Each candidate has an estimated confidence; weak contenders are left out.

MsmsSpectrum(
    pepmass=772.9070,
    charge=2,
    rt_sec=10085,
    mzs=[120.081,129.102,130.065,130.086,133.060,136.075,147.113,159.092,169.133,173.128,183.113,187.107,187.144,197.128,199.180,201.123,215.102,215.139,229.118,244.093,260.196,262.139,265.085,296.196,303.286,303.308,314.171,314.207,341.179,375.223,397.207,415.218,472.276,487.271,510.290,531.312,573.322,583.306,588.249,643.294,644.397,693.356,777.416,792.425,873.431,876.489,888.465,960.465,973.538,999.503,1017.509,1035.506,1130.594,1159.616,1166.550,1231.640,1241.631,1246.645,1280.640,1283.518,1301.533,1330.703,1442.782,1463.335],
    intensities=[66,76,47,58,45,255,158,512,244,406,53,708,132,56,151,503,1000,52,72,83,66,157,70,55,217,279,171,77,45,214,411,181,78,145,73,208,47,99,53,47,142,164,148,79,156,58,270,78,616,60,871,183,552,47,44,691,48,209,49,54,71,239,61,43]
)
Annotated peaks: y1 at 147.11, y2 at 262.14, y3 at 375.22, y5 at 531.31, y6 at 644.40, y8 at 888.47, y9 at 1017.51, y10 at 1130.59, y11 at 1231.64, y12 at 1330.70, b2 at 215.10, b3 at 314.17, b4 at 415.22, y1-18 at 129.10, y1-17 at 130.09, y9-18 at 999.50, b4-18 at 397.21, b5-18 at 510.29, a2 at 187.11, int. VT-28 at 173.13, int. VT-18 at 183.11, int. TI-28 at 187.14, int. TI-18 at 197.13, int. VT at 201.12, int. TI at 215.14, int. LD at 229.12, int. VTI-18 at 296.20, int. VTI at 314.21
Sequence: DVVTIEDELGVLDK
How sure: near certain
Runners-up: none
Modifications: none
Intensity explained: 62%
Cleavages seen: 10 of 13
From protein: E3 ubiquitin-protein ligase Topors (Topors, Q80Z37)
Order taken from the database: D1-V2, D7-E8, G10-V11

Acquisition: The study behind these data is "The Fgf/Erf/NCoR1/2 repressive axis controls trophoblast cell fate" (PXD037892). Sample source (organism): Mus musculus. Experimental condition: strain: TSGFP trophoblast stem cell line; material: trophoblast stem cells; genotype: Tbl1x-3xFlag overexpression; treatment: PD0325901; dose: 3 µM; extract: anti-FLAG co-immunoprecipitation of nuclear extract, on-bead digest; method: Q Exactive HF. Enzyme used for proteolysis: trypsin. Spectra were acquired by HCD fragmentation.